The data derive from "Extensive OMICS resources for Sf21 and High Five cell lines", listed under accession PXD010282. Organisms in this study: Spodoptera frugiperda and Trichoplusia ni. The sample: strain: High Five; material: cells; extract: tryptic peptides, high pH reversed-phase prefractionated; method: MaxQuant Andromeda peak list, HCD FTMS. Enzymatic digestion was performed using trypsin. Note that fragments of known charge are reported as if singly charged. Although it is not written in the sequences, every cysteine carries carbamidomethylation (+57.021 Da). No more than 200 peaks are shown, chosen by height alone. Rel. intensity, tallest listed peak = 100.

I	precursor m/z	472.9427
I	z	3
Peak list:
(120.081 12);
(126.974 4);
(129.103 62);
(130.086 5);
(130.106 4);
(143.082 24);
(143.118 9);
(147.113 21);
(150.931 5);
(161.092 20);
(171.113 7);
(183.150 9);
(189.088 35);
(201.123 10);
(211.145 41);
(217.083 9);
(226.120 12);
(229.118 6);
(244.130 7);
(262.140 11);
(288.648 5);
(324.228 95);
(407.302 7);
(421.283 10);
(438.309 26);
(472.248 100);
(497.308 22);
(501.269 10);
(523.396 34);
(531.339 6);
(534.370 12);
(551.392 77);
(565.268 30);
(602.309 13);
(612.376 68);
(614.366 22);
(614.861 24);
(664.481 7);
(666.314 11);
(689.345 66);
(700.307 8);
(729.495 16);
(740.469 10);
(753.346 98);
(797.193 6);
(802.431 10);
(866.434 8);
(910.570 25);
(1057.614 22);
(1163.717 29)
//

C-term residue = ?
Lysine, K.

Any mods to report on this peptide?
Yes, this peptide has oxidation on M10.

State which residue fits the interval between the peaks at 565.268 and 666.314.
Spacing 101.046 -> threonine (T), residue mass 101.048.

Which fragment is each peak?
147.113  y1
262.140  y2
565.268  y5
666.314  y6
753.346  y7
866.434  y8
438.309  b4
551.392  b5
664.481  b6
129.103  y1-H2O
130.086  y1-NH3
244.130  y2-H2O
501.269  y5-CH4SO
689.345  y7-CH4SO
802.431  y8-CH4SO
211.145  b2-NH3
421.283  b4-NH3
534.370  b5-NH3
324.228  b6-NH3++
523.396  a5
161.092  internal ST-CO
189.088  internal ST
201.123  internal IS
130.106  y1-H2O iso1

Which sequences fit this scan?
KVPLIISTGM(ox)VDK
Estimated confidence: very strong, 99%

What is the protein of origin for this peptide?
LOW QUALITY PROTEIN: sialic acid synthase-like (LOC113506267, A0A7E5WX84, Trichoplusia ni), residues 168 to 180; the same sequence is also encoded elsewhere (other genes: 1).

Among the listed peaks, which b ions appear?
b4, b5 and b6.